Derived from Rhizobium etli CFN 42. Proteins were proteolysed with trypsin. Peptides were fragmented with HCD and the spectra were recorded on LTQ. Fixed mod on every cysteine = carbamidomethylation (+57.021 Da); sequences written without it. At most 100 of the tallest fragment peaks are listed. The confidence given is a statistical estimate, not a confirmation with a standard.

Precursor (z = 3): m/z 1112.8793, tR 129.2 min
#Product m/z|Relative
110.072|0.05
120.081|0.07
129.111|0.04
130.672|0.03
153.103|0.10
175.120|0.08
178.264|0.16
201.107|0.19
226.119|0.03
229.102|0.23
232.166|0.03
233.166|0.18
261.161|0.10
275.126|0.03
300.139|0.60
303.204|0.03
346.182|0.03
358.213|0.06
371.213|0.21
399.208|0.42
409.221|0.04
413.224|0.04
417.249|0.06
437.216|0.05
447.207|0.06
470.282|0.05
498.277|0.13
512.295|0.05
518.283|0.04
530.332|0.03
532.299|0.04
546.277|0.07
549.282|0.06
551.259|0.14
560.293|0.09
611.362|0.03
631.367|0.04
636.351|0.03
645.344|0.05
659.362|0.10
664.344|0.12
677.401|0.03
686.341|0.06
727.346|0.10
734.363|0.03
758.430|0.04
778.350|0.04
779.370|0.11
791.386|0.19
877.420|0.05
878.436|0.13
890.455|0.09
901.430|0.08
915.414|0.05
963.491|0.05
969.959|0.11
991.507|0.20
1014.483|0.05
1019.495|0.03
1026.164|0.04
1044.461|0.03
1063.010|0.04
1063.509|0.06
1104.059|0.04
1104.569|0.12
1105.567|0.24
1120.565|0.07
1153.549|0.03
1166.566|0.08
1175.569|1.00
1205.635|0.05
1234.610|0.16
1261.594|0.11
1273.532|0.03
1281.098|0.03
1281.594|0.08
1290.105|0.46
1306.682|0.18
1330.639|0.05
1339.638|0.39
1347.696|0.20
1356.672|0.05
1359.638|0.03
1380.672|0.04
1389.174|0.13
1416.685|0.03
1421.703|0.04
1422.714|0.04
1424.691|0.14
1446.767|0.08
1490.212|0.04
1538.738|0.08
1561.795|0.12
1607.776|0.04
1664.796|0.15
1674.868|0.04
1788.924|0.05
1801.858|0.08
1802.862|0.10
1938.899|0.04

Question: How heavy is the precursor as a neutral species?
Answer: From (m/z − 1.00728) × 3 we get 3335.616 Da.

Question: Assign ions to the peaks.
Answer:
y1+	175.12
y4+	549.28
y6+	734.36
y7+	791.39
y8+	890.46
y9+	991.51
y11+	1205.64
y12+	1306.68
y13+	1421.70
y15+	1607.78
y16+	1664.80
y17+	1801.86
y17++	901.43
y18+	1938.90
y18++	969.96
y19++	1019.50
y20++	1063.01
y22++	1175.57
y24++	1261.59
y25++	1290.11
y26++	1339.64
y27++	1389.17
y28++	1424.69
y29++	1490.21
y30++	1538.74
y30+++	1026.16
b2+	261.16
b3+	358.21
b5+	560.29
b6+	659.36
b7+	758.43
y8-NH3++	437.22
y22-H2O++	1166.57
y25-H2O++	1281.10
y25-NH3++	1281.59
y26-H2O++	1330.64
a2+	233.17
a5+	532.30
a6+	631.37
int. PM-CO	201.11
int. PQ	226.12
int. PM	229.10
int. HH	275.13
int. PMA	300.14
int. PMAV	399.21
int. FPMA	447.21
int. PMAVV	498.28
int. PQSVHH	686.34
immonium H	110.07
immonium F	120.08
y20++ isotope	1063.51
y13+ isotope	1422.71
y17+ isotope	1802.86

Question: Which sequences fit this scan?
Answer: IFPMAVVGGDPQSVHHGGEDTTLTVGANCTIR [99%]